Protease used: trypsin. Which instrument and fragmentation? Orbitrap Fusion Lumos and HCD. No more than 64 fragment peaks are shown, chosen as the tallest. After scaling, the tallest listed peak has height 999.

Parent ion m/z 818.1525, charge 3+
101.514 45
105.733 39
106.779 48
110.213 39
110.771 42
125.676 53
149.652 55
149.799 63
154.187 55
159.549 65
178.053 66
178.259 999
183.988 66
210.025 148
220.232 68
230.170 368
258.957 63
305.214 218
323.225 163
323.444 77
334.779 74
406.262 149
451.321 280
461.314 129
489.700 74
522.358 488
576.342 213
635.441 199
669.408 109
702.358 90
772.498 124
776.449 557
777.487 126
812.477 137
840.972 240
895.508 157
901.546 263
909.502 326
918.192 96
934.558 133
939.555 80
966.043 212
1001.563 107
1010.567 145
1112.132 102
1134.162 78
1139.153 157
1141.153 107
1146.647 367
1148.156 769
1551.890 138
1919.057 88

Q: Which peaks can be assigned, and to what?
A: 451.321 -> y1 +K(tmtpro); 522.358 -> y2 +A; 635.441 -> y3 +L; 772.498 -> y4 +H; 901.546 -> y5 +E; 461.314 -> b1 +(tmtpro)-R; 576.342 -> b2 +D; 669.408 -> b6++; 1551.890 -> b8 +VD; 776.449 -> b8++; 840.972 -> b9++ +E; 909.502 -> b10++ +H; 966.043 -> b11++ +L; 1001.563 -> b12++ +A; 812.477 -> precursor-NH3+++; 305.214 -> tag ion

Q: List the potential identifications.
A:
* (tmtpro)-RDESLK(tmtpro)VDEHLAK(tmtpro) (0.99)

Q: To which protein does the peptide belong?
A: Annexin A3 (Anxa3, O35639), residues 164 to 176.

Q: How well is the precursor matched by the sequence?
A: The mass error is +3.7 ppm, as the calculated m/z is 818.1495.

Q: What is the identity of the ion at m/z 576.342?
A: At m/z 576.342 the ion is b2, which denotes the first 2 residues (RD), charge 1+.

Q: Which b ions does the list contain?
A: b1, b2, b6, b8, b9, b10, b11 and b12.